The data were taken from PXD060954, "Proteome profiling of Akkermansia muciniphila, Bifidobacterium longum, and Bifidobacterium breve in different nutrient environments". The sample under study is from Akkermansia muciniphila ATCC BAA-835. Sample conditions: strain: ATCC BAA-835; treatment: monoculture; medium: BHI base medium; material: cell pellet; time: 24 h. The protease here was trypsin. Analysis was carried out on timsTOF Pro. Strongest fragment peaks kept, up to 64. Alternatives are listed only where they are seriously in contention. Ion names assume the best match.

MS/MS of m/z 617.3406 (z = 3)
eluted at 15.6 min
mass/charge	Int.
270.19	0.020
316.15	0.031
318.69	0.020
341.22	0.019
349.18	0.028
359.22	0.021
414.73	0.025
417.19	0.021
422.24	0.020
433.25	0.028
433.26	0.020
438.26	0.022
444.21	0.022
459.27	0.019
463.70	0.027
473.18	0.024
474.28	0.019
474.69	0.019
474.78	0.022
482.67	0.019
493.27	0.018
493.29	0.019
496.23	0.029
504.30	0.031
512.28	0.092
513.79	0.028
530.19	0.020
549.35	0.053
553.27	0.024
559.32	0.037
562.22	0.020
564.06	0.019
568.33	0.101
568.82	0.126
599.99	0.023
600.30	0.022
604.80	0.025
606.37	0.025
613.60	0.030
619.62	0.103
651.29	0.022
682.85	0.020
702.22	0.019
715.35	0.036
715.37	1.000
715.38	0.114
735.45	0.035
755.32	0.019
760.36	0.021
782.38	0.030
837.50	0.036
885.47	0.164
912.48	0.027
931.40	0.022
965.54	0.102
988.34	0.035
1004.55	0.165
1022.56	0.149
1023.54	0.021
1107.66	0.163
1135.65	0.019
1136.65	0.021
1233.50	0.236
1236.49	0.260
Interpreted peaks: 715.37 [y7] | 414.73 [y8 2+] | 885.47 [y9] | 549.35 [b5] | 318.69 [b6 2+] | 735.45 [b7] | 965.54 [b9] | 1022.56 [b10] | 1135.65 [b11] | 568.33 [b11 2+] | 600.30 [y6-H2O] | 349.18 [y7-H2O 2+] | 359.22 [b7-H2O 2+] | 474.28 [b9-H2O 2+] | 1004.55 [b10-H2O] | 559.32 [b11-H2O 2+] | 316.15 [internal-SVE] | 474.78 [b9-H2O 2+ iso1] | 568.82 [b11 2+ iso1] | 1136.65 [b11 iso1]
First choice: KHGLISVETGLPDSGIAR
Assignment confidence: 90%
Mods: none; Theoretical neutral mass: 1849.0058 Da; Mass error: -3.1 ppm; Backbone bonds with an ion: 6 of 17; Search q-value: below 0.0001; Protein match: non-specific protein-tyrosine kinase (Amuc_2078, B2UPB6); Position in protein: 352-369; Neutral mass: 1849.000 Da; Residues the ladder does not order: K1-I5, E8-T9, P12-R18